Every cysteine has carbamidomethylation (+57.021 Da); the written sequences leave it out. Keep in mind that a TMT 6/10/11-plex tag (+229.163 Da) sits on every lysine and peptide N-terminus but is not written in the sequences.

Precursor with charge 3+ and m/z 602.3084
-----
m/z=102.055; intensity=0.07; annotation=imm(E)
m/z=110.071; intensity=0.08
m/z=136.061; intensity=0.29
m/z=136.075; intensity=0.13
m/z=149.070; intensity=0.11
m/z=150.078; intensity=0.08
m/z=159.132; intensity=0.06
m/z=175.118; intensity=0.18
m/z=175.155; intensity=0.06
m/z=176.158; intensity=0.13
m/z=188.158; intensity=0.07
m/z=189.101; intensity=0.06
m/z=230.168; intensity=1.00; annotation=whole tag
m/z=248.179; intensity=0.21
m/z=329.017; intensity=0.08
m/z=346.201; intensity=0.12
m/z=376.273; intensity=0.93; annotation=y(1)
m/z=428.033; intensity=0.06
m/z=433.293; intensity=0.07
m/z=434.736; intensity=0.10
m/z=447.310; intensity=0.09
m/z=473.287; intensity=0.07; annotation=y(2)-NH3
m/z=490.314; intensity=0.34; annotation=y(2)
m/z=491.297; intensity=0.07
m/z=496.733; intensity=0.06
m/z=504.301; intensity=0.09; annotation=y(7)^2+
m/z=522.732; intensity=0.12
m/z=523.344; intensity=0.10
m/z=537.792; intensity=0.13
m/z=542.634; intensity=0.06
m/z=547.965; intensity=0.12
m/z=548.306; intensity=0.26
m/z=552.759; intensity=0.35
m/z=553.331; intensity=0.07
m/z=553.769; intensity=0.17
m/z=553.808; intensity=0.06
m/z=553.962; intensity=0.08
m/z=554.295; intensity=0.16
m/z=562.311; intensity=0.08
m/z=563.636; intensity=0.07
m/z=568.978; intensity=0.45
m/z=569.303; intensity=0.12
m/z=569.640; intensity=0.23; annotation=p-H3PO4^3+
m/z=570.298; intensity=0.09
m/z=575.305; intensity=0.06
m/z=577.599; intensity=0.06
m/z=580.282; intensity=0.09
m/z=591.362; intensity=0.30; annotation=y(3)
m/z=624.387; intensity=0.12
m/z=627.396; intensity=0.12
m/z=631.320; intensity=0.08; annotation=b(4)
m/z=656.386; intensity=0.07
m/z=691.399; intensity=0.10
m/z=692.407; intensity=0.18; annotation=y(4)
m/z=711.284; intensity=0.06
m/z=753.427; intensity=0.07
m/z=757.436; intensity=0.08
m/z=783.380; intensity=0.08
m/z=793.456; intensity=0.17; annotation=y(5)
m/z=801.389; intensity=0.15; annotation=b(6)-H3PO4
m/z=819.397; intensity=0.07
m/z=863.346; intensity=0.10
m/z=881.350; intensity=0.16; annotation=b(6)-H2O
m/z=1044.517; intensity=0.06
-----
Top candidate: ASNES[Phospho]TITTTNK [low, 60%] / ASNEST[Phospho]ITTTNK [very low, 20%] / AS[Phospho]NESTITTTNK [very low, 15%]
Too few site-determining ions to place the modification firmly.
Protein's organism: Clostridium acetobutylicum
Observed mass: 1803.903 Da

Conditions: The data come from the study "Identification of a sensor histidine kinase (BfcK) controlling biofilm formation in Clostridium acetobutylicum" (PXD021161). Sample species: Clostridium acetobutylicum. Conditions of this sample: medium: P2 fermentation medium. Enzymatic digestion was performed using trypsin. MS/MS on Q Exactive, fragmentation by HCD.